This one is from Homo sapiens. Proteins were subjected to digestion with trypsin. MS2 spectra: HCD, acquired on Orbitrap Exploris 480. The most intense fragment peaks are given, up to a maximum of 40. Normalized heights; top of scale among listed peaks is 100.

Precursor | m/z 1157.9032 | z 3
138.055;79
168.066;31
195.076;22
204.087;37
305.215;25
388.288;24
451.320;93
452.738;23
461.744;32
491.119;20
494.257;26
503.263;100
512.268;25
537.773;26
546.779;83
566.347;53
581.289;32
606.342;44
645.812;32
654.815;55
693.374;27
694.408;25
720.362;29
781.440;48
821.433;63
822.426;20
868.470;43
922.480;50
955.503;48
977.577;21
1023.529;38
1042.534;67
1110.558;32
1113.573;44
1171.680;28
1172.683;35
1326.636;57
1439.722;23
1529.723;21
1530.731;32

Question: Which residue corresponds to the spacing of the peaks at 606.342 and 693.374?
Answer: Gap 87.032: serine (S), residue mass 87.032.

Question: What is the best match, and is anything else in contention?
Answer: [+304.2071]-ETASQTTSSEISSVMVGETEASSSSQDK[+304.2071] (almost certain)

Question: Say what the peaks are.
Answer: 305.215 = intact tag, 451.320 = y1, 566.347 = y2, 606.342 = b3, 693.374 = b4, 694.408 = y3, 781.440 = y4, 821.433 = b5, 868.470 = y5, 922.480 = b6, 955.503 = y6, 1023.529 = b7, 1042.534 = y7, 1110.558 = b8, 1113.573 = y8, 1326.636 = b10, 1439.722 = b11, 1529.723 = y12, 1530.731 = y12 iso1

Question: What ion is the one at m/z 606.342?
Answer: The ion b3 gives the peak at m/z 606.342; it corresponds to the first 3 residues (ETA), charge 1+.